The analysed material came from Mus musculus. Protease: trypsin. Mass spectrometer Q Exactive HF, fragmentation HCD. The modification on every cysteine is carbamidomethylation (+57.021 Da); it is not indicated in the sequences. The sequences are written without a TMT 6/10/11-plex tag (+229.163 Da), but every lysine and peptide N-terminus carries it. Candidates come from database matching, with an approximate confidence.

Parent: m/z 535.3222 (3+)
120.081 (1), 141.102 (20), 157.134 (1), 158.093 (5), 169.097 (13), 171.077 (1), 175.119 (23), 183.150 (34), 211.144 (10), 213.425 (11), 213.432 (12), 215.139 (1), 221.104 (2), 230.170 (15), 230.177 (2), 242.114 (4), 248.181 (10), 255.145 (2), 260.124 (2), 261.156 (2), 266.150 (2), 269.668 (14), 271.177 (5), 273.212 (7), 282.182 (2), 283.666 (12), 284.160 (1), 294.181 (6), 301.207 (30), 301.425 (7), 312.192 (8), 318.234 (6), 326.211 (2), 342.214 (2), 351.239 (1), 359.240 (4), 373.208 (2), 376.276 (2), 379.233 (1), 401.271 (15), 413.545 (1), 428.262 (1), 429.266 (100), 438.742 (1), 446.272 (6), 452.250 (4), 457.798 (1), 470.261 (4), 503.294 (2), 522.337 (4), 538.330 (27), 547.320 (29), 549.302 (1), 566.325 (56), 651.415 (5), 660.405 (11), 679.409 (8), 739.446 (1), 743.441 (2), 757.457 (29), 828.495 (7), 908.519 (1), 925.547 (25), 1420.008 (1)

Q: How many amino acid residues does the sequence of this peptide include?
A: 13 residues.

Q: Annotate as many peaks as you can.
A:
* 175.119 = y1
* 359.240 = y3
* 446.272 = y4
* 547.320 = y5
* 660.405 = y6
* 757.457 = y7
* 379.233 = y7^2
* 828.495 = y8
* 925.547 = y9
* 301.207 = b1
* 429.266 = b2
* 566.325 = b3
* 283.666 = b3^2
* 679.409 = b4
* 158.093 = y1-NH3
* 271.177 = y2-NH3
* 342.214 = y3-NH3
* 428.262 = y4-H2O
* 739.446 = y7-H2O
* 908.519 = y9-NH3
* 549.302 = b3-NH3
* 273.212 = a1
* 401.271 = a2
* 538.330 = a3
* 651.415 = a4
* 141.102 = internal-PA-CO
* 169.097 = internal-PA
* 183.150 = internal-LP-CO
* 211.144 = internal-LP
* 215.139 = internal-IT
* 242.114 = internal-TSA-H2O
* 260.124 = internal-TSA
* 266.150 = internal-PAP
* 282.182 = internal-LPA
* 294.181 = internal-PIT-H2O
* 312.192 = internal-PIT
* 373.208 = internal-ITSA
* 470.261 = internal-PITSA
* 230.170 = intact tag

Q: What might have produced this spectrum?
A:
#1 AQHLPAPITSALR (99%)

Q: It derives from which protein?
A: Alpha-tubulin N-acetyltransferase 1 (Atat1, Q8K341), residues 57 to 69.

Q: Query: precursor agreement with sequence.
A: Error in ppm: +2.4 (calculated m/z 535.3209).

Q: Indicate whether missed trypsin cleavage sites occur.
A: Missed cleavages: none.